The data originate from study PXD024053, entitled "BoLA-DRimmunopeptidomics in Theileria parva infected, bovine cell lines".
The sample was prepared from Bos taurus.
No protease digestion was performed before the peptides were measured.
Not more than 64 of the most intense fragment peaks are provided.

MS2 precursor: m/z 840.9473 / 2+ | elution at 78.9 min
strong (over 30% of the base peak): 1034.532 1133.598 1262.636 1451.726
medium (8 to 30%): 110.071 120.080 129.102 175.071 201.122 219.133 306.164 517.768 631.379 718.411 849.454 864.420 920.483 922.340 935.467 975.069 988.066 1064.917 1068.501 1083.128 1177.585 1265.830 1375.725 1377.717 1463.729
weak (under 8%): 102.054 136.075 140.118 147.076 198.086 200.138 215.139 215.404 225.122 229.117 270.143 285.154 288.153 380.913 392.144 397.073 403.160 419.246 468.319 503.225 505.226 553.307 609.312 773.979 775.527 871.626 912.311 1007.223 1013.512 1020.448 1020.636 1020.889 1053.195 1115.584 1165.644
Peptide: KLEFLSMANVELSSL
Estimated confidence: near certain
Mods: none | Molecular formula: C75H125N17O24S | Theoretical neutral mass: 1679.8804 Da | Intensity explained: 55% | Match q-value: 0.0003 | Protein match: Acidic leucine-rich nuclear phosphoprotein 32 family member (ANP32E, Q0VCH0) | Location: 43-57 | Species: Bos taurus | Residues the ladder does not order: K1-L5, S14-L15
Marked peaks:
mz,ion
219.133,y2
306.164,y3
419.246,y4
631.379,b5
718.411,b6
849.454,b7
920.483,b8
1034.532,b9
517.768,b9++
1133.598,b10
1262.636,b11
1375.725,b12
201.122,y2-H2O
288.153,y3-H2O
1115.584,b10-H2O
147.076,SS-CO internal
175.071,SS internal
229.117,VE internal
285.154,ANV internal
102.054,E immonium
120.080,F immonium